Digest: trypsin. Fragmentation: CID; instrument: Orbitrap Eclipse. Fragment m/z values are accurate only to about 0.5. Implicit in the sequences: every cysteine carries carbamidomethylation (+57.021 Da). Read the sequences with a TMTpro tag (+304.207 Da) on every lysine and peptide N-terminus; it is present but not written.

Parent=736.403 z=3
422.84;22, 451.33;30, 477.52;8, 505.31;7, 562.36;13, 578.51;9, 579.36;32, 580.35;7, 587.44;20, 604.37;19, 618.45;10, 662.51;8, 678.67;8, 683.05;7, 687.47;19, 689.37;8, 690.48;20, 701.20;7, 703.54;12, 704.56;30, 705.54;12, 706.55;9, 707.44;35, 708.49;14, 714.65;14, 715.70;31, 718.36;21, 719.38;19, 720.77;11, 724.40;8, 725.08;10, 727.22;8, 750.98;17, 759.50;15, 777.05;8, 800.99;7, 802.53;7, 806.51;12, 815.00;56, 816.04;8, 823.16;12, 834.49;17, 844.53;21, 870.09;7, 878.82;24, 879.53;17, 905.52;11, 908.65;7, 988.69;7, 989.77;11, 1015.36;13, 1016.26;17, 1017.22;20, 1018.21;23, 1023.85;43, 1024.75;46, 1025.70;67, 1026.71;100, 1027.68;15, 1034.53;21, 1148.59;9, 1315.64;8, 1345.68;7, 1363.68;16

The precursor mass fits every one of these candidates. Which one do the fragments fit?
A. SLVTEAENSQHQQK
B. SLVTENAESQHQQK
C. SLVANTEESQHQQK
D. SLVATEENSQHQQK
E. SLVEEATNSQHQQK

The answer is A.

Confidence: near certain, 99%
Matched peaks:
* 451.33 = y1
* 579.36 = y2
* 707.44 = y3
* 844.53 = y4
* 422.84 = y4++
* 587.44 = y7++
* 802.53 = y11++
* 908.65 = y13++
* 505.31 = b2
* 604.37 = b3
* 834.49 = b5
* 905.52 = b6
* 1034.53 = b7
* 1148.59 = b8
* 618.45 = b9++
* 1363.68 = b10
* 750.98 = b11++
* 815.00 = b12++
* 878.82 = b13++
* 562.36 = y2-NH3
* 689.37 = y3-H2O
* 578.51 = y7-H2O++
* 1345.68 = b10-H2O
* 870.09 = b13-H2O++
* 687.47 = y9++ or b4-H2O
* 580.35 = y2 M+1
* 708.49 = y3 M+1